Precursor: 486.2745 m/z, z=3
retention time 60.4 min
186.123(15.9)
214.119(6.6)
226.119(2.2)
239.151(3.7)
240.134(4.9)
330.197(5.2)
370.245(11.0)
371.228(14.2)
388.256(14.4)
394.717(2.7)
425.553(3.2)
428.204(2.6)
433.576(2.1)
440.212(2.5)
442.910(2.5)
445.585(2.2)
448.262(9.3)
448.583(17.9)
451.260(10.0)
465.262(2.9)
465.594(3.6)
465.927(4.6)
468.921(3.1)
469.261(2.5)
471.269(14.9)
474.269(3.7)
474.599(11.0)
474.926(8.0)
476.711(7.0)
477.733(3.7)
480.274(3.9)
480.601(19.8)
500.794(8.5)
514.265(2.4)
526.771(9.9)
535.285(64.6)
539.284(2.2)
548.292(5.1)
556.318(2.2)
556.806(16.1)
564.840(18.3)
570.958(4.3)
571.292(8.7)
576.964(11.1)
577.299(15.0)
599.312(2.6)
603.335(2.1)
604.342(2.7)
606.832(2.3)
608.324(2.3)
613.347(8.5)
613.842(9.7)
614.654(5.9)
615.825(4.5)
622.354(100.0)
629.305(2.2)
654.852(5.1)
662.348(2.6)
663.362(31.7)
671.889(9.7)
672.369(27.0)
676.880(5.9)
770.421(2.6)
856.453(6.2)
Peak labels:
a2 186.123
b2 214.119
y5^2 330.197
y3-H2O 370.245
y3-NH3 371.228
y3 388.256
y6^2 394.717
b4-NH3 440.212
y11^3 448.262
y7^2 451.260
b8-NH3^2 469.261
p-H2O^3 480.274
p-NH3^3 480.601
y8^2 500.794
int(LERD) 514.265
b9-NH3^2 526.771
b9^2 535.285
b5-NH3 539.284
y9^2 564.840
b10^2 599.312
y10-H2O^2 613.347
y10-NH3^2 613.842
y10^2 622.354
b11-NH3^2 654.852
b11^2 663.362
y11^2 671.889
y6-H2O 770.421
Proposed sequence: NVDKVLERDQKL
Reliability: high, 99%
Also possible: none
PTMs: none | Monoisotopic mass: 1455.8045 Da | Precursor error: -2.0 ppm | Explained intensity: 63% | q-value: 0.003 | Measured neutral mass: 1455.802 Da

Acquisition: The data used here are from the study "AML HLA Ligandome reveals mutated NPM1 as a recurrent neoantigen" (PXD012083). The sample originates from Homo sapiens. Take into account that no protease digestion was applied to these peptides. Fragmentation type: CID.